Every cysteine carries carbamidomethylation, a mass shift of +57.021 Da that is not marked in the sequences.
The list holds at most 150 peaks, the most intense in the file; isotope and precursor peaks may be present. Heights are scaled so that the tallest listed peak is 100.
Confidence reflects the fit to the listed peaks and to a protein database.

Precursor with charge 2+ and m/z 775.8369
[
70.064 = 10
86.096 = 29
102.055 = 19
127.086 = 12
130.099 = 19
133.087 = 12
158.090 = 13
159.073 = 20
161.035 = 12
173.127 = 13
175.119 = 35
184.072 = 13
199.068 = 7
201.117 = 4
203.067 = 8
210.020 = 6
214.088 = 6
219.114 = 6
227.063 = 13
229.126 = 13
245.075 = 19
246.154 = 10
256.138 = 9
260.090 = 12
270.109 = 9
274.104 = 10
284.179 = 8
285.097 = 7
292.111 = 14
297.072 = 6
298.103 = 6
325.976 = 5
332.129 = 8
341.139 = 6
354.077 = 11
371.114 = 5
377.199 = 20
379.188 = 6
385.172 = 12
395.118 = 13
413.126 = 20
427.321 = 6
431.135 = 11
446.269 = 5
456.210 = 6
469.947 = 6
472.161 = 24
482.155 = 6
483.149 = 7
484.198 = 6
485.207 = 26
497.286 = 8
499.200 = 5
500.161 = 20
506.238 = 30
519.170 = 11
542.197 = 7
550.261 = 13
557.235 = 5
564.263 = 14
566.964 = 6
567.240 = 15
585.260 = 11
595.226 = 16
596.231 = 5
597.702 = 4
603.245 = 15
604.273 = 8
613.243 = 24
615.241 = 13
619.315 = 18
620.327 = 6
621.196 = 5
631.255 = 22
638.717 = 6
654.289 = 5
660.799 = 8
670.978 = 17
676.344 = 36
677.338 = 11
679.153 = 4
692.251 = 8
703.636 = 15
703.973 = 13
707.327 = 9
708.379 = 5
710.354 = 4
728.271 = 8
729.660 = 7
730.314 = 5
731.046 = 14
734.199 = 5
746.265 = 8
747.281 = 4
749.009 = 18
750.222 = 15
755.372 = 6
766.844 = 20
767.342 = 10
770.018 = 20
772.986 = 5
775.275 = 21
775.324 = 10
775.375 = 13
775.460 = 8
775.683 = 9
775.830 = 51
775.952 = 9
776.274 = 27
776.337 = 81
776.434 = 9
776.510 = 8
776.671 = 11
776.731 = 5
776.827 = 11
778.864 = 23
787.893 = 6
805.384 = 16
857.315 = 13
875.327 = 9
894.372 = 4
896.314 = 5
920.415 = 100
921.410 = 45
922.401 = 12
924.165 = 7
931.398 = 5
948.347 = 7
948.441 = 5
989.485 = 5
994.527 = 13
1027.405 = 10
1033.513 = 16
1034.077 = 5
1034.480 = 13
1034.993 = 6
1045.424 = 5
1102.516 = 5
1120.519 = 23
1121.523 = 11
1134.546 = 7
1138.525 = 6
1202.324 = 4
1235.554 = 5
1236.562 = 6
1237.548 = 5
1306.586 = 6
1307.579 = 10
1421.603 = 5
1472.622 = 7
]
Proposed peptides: {"EDADSIDEGLEMAR": "99%"}
Mods: none
Theoretical neutral mass: 1549.6566 Da
Precursor error: +1.7 ppm
Cleavages seen: 13 of 13
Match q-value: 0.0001
From protein: Anthranilate phosphoribosyltransferase (trpD, I3R6V5)
Species: Haloferax mediterranei
Peaks accounted for: 86.10 is immonium L/I; 102.06 is a1; 158.09 is y1-NH3; 175.12 is y1; 203.07 is DS internal; 227.06 is b2-H2O; 229.13 is y2-NH3; 245.08 is b2; 246.15 is y2; 274.10 is ADS internal; 298.10 is b3-H2O; 332.13 is EMA internal; 377.20 is y3; 413.13 is b4-H2O; 431.14 is b4; 500.16 is b5-H2O; 506.24 is y4; 613.24 is b6-H2O; 619.32 is y5; 631.26 is b6; 676.34 is y6; 728.27 is b7-H2O; 766.84 is precursor-H2O++; 767.34 is precursor-H2O++ 13C; 775.83 is precursor++; 776.34 is precursor++ 13C; 805.38 is y7; 857.32 is b8-H2O; 875.33 is b8; 920.42 is y8; 921.41 is y8 13C; 1027.41 is b10-H2O; 1033.51 is y9; 1045.42 is b10; 1102.52 is y10-H2O; 1120.52 is y10; 1121.52 is y10 13C; 1235.55 is y11; 1236.56 is y11 13C; 1306.59 is y12; 1421.60 is y13

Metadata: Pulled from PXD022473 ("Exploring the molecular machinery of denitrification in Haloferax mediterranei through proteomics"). The sample derives from Haloferax mediterranei ATCC 33500. Recorded for this sample: strain: R-4 (ATCC 33500); material: membrane fraction (detergent micelles); genotype: wild type; treatment: anaerobic with 50 mM nitrate (denitrifying); time: 6 days anaerobic incubation; medium: 20% salt water with 0.5% yeast extract; extract: Triton X-100 solubilised membrane proteins; method: reversed-phase peptide LC, positive ESI QTOF, Auto MS/MS. The enzyme used for digestion was trypsin. Fragmentation method: CID.